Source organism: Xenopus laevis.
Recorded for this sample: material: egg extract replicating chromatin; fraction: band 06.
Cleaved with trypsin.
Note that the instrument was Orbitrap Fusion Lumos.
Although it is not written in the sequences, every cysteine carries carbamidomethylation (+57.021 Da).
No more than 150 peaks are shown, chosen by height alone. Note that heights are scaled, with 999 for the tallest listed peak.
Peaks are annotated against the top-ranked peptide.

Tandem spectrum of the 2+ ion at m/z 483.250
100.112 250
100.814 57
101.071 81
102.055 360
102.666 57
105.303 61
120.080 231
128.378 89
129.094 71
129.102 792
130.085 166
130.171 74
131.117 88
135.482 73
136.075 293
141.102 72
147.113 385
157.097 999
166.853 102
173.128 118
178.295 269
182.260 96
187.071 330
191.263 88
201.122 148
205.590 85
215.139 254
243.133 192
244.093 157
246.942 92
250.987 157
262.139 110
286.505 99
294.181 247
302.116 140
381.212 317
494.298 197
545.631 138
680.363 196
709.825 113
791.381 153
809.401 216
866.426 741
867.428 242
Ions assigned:
147.113  y1
294.181  y2
381.212  y3
494.298  y4
680.363  y6
809.401  y7
866.426  y8
157.097  b2
130.085  y1-NH3
129.102  a2
173.128  internal LS-CO
187.071  internal GE
201.122  internal LS
215.139  internal EL-CO
243.133  internal EL
244.093  internal GEG
102.055  Imm-E
120.080  Imm-F
867.428  y8+i
Peptide matches:
* VGEGELSFK: confident
Modifications: none
Calculated mass: 964.4866 Da
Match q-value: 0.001
Protein: Ran GTPase-activating protein 1 (rangap1.L, Q7ZY43)
Location: 18-26
Organism: Xenopus laevis
Neutral mass: 964.485 Da
Residues the ladder does not order: G4-E5